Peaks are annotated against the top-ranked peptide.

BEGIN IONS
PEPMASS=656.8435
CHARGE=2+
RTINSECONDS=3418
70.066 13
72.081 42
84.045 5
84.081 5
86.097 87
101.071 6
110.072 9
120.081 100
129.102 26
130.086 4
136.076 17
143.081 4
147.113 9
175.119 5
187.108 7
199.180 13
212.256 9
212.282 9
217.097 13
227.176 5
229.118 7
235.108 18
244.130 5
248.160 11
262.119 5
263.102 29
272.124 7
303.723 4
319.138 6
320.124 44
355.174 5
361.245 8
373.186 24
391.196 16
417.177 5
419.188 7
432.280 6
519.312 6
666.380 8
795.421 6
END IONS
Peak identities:
immonium V 72.081
immonium E-18 84.045
immonium K-17 84.081
immonium L/I 86.097
immonium F 120.081
y1-18 129.102
y1-17 130.086
y1 147.113
int(VE) 229.118
a2 235.108
y2 248.160
b2 263.102
int(N[Deamidated]GV) 272.124
b3 320.124
y3 361.245
a4 391.196
b4 419.188
y4 432.280
y5 519.312
y6 666.380
y7 795.421
Match: FN[Deamidated]GVVEFSALTK
Match probability: 98%
Not ruled out: none
Modified residues: deamidation on N2; Monoisotopic mass: 1311.6711 Da; Bonds covered: 10 of 11; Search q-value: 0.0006; Protein match: ATP-binding subunit ClpA (ClpA) (FTRO_0080070, A0A3F3H4L1); Taxon: Fructobacillus tropaeoli; Precursor neutral mass: 1311.672 Da

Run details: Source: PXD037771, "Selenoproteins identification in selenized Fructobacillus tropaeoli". Sampled organism(s): Fructobacillus tropaeoli. Conditions of this sample: strain: CRL 2034; material: cell-free extract; medium: MRSf; time: 24 h growth; extract: size-exclusion chromatography selenium peak fraction, trypsin digest. Peptides were produced with trypsin as the protease. Instrument = Q Exactive HF; fragmentation = HCD.